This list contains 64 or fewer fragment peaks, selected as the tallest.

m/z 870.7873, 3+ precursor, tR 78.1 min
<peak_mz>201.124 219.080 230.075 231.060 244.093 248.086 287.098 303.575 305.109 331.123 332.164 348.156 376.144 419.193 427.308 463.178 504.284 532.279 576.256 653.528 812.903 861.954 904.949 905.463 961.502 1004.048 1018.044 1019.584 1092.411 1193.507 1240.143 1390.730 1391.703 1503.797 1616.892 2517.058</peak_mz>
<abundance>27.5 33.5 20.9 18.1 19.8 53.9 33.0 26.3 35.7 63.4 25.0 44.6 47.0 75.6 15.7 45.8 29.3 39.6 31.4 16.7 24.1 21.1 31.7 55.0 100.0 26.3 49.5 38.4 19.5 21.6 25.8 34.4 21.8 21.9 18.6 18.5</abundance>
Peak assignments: 201.124 b(2), 219.080 internal-M(ox)A, 230.075 y(2)-H2O, 231.060 y(2)-NH3, 244.093 internal-AGD, 248.086 y(2), 287.098 y(3)-H2O, 305.109 y(3), 331.123 internal-SAGD, 332.164 internal-IM(ox)A, 348.156 b(3), 376.144 y(4), 419.193 b(4), 463.178 y(5), 504.284 a(5), 532.279 b(5), 576.256 y(6), 812.903 b(15)++, 904.949 b(17)++, 961.502 b(18)++, 1018.044 b(19)++, 1390.730 b(13)-H2O, 1391.703 b(13)-NH3, 1503.797 y(14)-H2O
Sequences that fit:
- SIM(ox)ALSDGGKLYRTDLALILSAGDN (prob. 0.99)
PTMs: oxidation on M3
Calculated monoisotopic mass: 2609.3371 Da
Mass error: +1.1 ppm
Matched intensity: 75%
Cleavages seen: 12 of 24
Source protein: Calbindin (CALB1, P04467)
Species: Bos taurus

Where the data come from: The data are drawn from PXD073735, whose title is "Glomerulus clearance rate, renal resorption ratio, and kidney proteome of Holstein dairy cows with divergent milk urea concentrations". Sample species: Bos taurus. Sample details: strain: German Holstein; material: kidney cortex and medulla; medium: total mixed ration, 15% crude protein. Proteins were proteolysed with trypsin. The instrument in this experiment was Q Exactive HF.